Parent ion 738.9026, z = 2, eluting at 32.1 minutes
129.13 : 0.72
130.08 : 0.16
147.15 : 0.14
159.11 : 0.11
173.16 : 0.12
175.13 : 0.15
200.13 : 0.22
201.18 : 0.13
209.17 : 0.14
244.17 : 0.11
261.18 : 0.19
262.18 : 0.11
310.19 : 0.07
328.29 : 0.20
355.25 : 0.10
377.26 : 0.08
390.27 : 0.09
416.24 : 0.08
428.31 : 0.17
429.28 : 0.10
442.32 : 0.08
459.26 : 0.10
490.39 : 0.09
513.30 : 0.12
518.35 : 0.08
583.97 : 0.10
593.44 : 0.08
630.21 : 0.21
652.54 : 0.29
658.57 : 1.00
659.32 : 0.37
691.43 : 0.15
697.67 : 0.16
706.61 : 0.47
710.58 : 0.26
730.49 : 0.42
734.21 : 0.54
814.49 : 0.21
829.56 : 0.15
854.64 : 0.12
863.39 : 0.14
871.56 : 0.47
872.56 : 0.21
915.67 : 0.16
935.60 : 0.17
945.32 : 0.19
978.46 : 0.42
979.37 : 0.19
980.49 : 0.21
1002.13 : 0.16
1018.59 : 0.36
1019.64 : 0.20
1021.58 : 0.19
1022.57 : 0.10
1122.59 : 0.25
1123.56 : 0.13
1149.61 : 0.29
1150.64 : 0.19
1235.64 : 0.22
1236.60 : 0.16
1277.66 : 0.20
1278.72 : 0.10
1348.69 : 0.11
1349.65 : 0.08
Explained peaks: y1 175.13, y3 377.26, y4 490.39, y7 814.49, y8 871.56, y9 1018.59, y10 1149.61, y11 1277.66, b2 200.13, b3 328.29, b4 459.26, b3-H2O 310.19, y8+i 872.56, y9+i 1019.64, y10+i 1150.64, y11+i 1278.72
Possible peptides:
* AKQMFGPQVLTTR	98%
Formula: C65H109N19O18S
Mass error: -0.8 ppm
Explained intensity: 24%
Bonds covered: 8 of 12
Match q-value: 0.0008
Residues the ladder does not order: A1-K2, P7-V9

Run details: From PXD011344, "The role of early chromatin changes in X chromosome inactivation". Origin (species): Mus musculus. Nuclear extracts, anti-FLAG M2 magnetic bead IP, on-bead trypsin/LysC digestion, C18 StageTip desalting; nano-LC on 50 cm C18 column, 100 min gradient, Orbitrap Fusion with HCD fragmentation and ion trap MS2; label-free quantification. Experimental condition: strain: TX1072 female embryonic stem cell line or derived clone; material: embryonic stem cell nuclear extract; extract: anti-FLAG immunoprecipitation, on-bead digest. Enzyme used for proteolysis: trypsin. Instrument: Orbitrap Fusion (fragmentation by HCD). Fragment masses are of low resolution, good to about 0.5 m/z.